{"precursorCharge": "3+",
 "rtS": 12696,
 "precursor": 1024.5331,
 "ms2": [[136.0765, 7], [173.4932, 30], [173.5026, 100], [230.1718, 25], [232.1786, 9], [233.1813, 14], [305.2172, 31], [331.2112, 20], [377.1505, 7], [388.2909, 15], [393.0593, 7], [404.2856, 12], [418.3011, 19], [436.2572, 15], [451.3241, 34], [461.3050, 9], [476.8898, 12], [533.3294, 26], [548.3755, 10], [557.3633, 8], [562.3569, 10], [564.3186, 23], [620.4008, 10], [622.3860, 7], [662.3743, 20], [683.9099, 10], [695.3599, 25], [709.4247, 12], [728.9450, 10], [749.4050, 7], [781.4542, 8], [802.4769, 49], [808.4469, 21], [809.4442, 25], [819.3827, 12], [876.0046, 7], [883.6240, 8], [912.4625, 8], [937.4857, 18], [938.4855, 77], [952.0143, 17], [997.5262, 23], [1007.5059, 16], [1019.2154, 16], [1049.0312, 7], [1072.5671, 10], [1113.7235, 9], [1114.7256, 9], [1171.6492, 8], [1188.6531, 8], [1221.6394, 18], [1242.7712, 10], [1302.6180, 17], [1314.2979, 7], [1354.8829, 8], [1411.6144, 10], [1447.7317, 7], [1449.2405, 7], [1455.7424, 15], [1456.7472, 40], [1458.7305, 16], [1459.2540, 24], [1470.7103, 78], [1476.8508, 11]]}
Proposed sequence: [TMTpro]-MQMLEDEDDLAYAETEK[TMTpro]K[TMTpro]
ID confidence: 99%
Elemental formula: C114[13C]21H218N24[15N]6O45S2; Precursor error: +3.7 ppm; Share of listed intensity explained: 22%; Cleavages seen: 11 of 17; Organism: Mus musculus; Residues the ladder does not order: D6-D9, L10-A11, Y12-A13, T15-E16
Fragment ions: y1 at 451.32, y2 at 883.62, y4 at 1113.72, y4²⁺ at 557.36, y5 at 1242.77, y7 at 1476.85, b1 at 436.26, b2 at 564.32, b3 at 695.36, b4 at 808.45, b5 at 937.49, b9 at 1411.61, b17-NH3²⁺ at 1302.62, Y immonium at 136.08, whole tag at 305.22, y4+i at 1114.73

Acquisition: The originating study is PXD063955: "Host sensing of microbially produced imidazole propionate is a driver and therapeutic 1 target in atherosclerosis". Biological source: Mus musculus. The peptides result from digestion with trypsin. MS instrument: Orbitrap Fusion | fragmentation: HCD.